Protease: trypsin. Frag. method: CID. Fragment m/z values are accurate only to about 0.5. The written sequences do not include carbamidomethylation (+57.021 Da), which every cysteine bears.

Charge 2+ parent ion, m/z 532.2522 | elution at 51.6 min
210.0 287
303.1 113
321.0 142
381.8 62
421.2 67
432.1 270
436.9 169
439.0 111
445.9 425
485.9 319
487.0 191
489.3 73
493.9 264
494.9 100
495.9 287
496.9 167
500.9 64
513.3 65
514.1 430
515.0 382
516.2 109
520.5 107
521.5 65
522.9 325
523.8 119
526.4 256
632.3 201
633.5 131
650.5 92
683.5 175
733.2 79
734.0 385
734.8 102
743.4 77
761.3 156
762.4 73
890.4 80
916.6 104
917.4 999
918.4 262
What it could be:
1. (ac)-MEEVTEGVK, very strong, 99%
Formula: C44H74N10O18S
Monoisotopic mass: 1062.4903 Da
Backbone bonds with an ion: 4 of 8
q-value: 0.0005
Fragment assignments:
y6 632.3
y7 761.3
y8 890.4
y8++ 445.9
b2 303.1
b8 917.4
b4-H2O 513.3
b3 or y4 432.1
precursor-H2O++ 522.9
y7 iso1 762.4
b8 iso1 918.4